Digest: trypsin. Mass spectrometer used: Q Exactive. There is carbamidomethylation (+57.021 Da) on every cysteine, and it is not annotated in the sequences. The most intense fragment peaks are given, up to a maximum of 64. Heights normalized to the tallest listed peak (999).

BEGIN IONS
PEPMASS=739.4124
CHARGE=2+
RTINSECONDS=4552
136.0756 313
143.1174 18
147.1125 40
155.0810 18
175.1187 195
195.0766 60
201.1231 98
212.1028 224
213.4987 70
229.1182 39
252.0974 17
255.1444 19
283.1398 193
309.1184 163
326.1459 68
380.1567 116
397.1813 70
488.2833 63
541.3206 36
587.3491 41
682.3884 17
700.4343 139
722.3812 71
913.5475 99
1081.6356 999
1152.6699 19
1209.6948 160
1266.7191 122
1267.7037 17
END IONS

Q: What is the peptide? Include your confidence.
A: NPGGAPANVLVALQ[+0.9840]R, probability 0.95

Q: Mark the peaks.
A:
155.0810 internal-PG
175.1187 y1
195.0766 b2-17
212.1028 b2
252.0974 b3-17
283.1398 internal-PAN
309.1184 b4-17
326.1459 b4
380.1567 b5-17
397.1813 b5
488.2833 y4
541.3206 y10^2+
587.3491 y5
682.3884 y14^2+
700.4343 y6
913.5475 y8
1081.6356 y10
1152.6699 y11
1209.6948 y12
1266.7191 y13

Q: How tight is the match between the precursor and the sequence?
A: We calculate m/z 739.4097, so the error is +3.6 ppm.

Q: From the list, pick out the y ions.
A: y1, y4, y5, y6, y8, y10, y11, y12, y13 and y14.